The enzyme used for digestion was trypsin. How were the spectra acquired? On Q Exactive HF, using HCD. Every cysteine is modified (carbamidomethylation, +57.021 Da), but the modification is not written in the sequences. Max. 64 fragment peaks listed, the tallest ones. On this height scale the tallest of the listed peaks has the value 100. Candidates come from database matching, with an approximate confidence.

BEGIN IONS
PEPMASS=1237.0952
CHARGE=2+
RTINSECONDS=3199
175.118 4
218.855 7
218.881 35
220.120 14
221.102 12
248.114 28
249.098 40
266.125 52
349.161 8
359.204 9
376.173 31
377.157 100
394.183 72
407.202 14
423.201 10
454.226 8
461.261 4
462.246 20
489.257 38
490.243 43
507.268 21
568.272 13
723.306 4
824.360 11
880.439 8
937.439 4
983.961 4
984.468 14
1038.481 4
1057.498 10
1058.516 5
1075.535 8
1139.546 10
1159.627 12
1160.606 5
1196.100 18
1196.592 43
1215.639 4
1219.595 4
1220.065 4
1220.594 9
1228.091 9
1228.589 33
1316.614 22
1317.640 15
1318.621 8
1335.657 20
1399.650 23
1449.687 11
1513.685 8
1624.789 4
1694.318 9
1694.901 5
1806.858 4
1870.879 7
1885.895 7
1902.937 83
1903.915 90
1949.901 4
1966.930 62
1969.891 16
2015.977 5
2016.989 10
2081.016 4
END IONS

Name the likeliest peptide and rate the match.
1. QHQIPGGLENPYTTLTANDM(ox)TR (very strong, 99%)

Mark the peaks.
175.118  y1
423.201  y3
723.306  y6
824.360  y7
937.439  y8
1038.481  y9
1139.546  y10
1399.650  y12
1513.685  y13
1966.930  y18
983.961  y18^2+
266.125  b2
394.183  b3
507.268  b4
359.204  y3-CH4SO
1075.535  y10-CH4SO
1335.657  y12-CH4SO
1449.687  y13-CH4SO
1949.901  y18-NH3
248.114  b2-H2O
249.098  b2-NH3
376.173  b3-H2O
377.157  b3-NH3
489.257  b4-H2O
490.243  b4-NH3
1057.498  b10-NH3
1316.614  b12-H2O
1317.640  b12-NH3
1228.091  p-H2O^2+
1228.589  p-NH3^2+
454.226  int LENP
568.272  int PGGLEN

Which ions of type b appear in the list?
b2, b3 and b4.

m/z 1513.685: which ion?
At m/z 1513.685: y13, corresponding to the last 13 residues (NPYTTLTANDMTR), charge 1+.

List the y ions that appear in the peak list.
y1, y3, y6, y7, y8, y9, y10, y12, y13 and y18.

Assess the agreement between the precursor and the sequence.
Since the calculated m/z is 1237.0924, the error works out to +2.2 ppm.